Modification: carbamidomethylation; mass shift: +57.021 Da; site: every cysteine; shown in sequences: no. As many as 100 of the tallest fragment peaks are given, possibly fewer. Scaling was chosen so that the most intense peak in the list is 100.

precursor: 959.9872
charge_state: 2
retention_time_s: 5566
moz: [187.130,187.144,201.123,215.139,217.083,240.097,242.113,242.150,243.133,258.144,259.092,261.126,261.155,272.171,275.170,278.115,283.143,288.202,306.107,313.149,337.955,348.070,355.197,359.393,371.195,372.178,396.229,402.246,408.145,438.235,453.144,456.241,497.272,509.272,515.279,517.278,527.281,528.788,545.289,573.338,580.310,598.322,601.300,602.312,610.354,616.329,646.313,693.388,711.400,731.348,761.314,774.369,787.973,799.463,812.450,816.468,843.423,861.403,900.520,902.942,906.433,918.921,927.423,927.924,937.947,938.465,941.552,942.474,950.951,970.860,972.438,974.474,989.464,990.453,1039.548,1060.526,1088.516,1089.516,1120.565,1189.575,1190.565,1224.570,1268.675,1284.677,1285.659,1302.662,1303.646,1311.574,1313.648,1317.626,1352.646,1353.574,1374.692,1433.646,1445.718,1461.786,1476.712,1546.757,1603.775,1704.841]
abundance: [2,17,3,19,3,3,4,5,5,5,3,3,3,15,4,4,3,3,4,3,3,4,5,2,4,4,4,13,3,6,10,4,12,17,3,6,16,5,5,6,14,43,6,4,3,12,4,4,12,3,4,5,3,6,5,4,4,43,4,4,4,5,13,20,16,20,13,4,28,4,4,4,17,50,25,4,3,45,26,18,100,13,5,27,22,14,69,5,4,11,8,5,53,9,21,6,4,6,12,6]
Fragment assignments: [(1190.565, "y10"), (1303.646, "y11"), (1374.692, "y12"), (990.453, "y8"), (1089.516, "y9"), (861.403, "y7"), (598.322, "b7-H2O"), (1445.718, "y13"), (215.139, "b2"), (187.144, "a2"), (527.281, "b6-H2O"), (402.246, "y3"), (711.400, "b8-H2O"), (616.329, "b7"), (1603.775, "y15"), (517.278, "y4"), (1546.757, "y14"), (1704.841, "y16"), (812.450, "b9-H2O"), (355.197, "b4-H2O"), (774.369, "y6"), (545.289, "b6"), (456.241, "b5-H2O"), (972.438, "y8-H2O"), (646.313, "y5"), (288.202, "y2"), (201.123, "internal TV"), (217.083, "internal Q[Deamidated]S")]
Call: TLTGTAALTVQ[Deamidated]SQEDNLR [confident]
Modified residues: deamidation on Q11
Matched intensity: 51%
Cleavages seen: 15 of 17
Source protein: Leukotriene A-4 hydrolase (LTA4H, P09960)
Residues: 34-51
Order not shown by the fragments: T1-L2, L17-R18

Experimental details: Organism of origin: Homo sapiens. Experimental condition: run type: fraction series; material: cell lysate tryptic digest; method: 2D SCX-RP UHPLC-MS/MS, long gradients; fraction: SCX 10 mM salt step. Proteolytic enzyme: trypsin. Fragmentation type: HCD.